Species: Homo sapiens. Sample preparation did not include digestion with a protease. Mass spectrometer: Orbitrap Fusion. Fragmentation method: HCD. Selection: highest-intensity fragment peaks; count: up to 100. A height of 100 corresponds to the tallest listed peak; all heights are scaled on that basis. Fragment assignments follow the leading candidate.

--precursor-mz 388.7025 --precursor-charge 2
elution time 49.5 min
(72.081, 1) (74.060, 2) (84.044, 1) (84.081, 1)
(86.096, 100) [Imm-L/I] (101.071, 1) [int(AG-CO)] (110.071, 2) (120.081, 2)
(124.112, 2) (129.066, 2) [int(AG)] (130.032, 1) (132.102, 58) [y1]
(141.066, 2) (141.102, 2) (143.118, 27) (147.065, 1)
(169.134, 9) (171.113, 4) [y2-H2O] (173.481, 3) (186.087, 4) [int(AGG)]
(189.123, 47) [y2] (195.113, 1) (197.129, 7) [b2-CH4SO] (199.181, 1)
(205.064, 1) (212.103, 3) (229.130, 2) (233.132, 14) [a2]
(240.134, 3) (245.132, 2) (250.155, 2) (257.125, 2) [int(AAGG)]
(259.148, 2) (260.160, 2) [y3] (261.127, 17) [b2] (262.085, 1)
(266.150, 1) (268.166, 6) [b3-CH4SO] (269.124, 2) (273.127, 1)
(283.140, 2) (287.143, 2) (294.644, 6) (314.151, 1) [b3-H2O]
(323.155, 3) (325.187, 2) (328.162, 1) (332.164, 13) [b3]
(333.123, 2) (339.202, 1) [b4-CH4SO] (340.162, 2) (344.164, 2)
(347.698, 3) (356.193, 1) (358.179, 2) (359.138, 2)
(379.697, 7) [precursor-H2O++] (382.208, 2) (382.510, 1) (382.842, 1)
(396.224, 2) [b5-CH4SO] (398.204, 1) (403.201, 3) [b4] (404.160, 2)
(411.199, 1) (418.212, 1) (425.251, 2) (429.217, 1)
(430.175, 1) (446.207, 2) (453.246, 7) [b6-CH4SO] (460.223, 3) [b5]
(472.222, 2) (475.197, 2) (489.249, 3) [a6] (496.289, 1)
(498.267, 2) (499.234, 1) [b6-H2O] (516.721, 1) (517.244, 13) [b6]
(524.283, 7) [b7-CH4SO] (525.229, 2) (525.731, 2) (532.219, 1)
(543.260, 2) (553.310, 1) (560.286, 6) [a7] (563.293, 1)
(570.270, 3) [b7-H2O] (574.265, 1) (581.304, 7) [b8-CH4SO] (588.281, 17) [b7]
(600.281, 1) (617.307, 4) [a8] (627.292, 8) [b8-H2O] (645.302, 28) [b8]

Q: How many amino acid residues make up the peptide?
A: The peptide has 9 residues.

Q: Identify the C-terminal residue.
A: Leucine or isoleucine, written L/I.

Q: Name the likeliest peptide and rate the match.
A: M[Oxidation]LAAGGAGL
Chance of being right: 99%

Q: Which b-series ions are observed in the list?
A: b2, b3, b4, b5, b6, b7 and b8.

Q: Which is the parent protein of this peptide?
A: Cytochrome c1, heme protein, mitochondrial (CYC1, P08574), residues 66 to 74.

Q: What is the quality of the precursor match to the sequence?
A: Error in ppm: +0.8 (calculated m/z 388.7022).

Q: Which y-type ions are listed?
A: y1, y2 and y3.